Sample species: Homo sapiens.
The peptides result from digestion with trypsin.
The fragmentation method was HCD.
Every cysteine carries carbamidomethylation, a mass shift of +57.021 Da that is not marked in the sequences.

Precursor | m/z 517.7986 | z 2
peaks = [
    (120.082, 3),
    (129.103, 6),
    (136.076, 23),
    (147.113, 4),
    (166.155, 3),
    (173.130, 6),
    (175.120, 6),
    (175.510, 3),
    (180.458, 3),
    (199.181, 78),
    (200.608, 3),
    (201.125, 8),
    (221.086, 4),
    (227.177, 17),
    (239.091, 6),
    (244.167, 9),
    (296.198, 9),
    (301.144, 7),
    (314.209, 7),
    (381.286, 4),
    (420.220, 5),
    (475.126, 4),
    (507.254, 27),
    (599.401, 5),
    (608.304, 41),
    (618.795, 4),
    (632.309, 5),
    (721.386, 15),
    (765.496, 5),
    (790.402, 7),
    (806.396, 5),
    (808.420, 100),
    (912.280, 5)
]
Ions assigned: 808.420 y8; 199.181 a2; 608.304 y6; 507.254 y5; 227.177 b2; 721.386 y7; 296.198 b3-H2O; 201.125 internal LS; 314.209 b3; 790.402 y8-H2O; 173.130 internal LS-CO; 175.120 y1; 420.220 y4
Matches:
- ILSLTSSASR (0.99)
Modified residues: none
Monoisotopic mass: 1033.5768 Da
Precursor mass error: +5.7 ppm
Bond coverage: 6 of 9
From protein: Fanconi anemia group E protein (FANCE, Q9HB96)
Observed mass: 1033.583 Da
Order taken from the database: S7-S9